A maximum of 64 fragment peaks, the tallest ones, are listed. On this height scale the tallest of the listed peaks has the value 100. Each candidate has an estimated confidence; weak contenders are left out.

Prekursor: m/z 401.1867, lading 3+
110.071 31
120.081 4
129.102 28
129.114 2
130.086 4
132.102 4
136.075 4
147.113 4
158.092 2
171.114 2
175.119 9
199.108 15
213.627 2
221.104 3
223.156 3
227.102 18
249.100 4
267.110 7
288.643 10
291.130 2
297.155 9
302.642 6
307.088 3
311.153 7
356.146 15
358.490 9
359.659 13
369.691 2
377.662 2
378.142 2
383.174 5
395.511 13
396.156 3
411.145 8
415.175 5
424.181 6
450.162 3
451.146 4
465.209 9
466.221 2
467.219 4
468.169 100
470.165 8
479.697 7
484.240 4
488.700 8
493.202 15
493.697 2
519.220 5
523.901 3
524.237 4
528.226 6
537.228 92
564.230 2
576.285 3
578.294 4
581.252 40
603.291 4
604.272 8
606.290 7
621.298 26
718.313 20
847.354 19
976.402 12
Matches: {"KPEEHIGSC[Methylthio]R": "99%"}
Calculated mass: 1200.5380 Da
Error: +0.3 ppm
Intensity explained: 81%
Cleavages seen: 8 of 9
Protein's organism: Rattus norvegicus
Order taken from the database: S8-C9
Assignments:
  175.119 y1
  411.145 y3
  468.169 y4
  581.252 y5
  291.130 y5++
  718.313 y6
  359.659 y6++
  847.354 y7
  424.181 y7++
  976.402 y8
  488.700 y8++
  537.228 y9++
  358.490 y9+++
  484.240 b4
  621.298 b5
  311.153 b5++
  158.092 y1-NH3
  307.088 y2-NH3
  450.162 y4-H2O
  451.146 y4-NH3
  564.230 y5-NH3
  415.175 y7-H2O++
  479.697 y8-H2O++
  528.226 y9-H2O++
  603.291 b5-H2O
  604.272 b5-NH3
  302.642 b5-NH3++
  395.511 prec-NH3+++
  171.114 internal IG
  199.108 internal PE-CO
  227.102 internal PE
  249.100 internal EH-H2O
  267.110 internal EH
  356.146 internal PEE
  493.202 internal PEEH
  606.290 internal PEEHI
  110.071 immonium H
  129.114 immonium R

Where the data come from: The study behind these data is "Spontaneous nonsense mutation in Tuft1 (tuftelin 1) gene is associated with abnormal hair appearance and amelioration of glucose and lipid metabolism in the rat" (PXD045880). Sample organism: Rattus norvegicus. Sample details: strain: BXH6 recombinant inbred; material: liver; genotype: Tuft1 nonsense mutant. Enzyme used for proteolysis: trypsin. Setup: Orbitrap Exploris 480, HCD.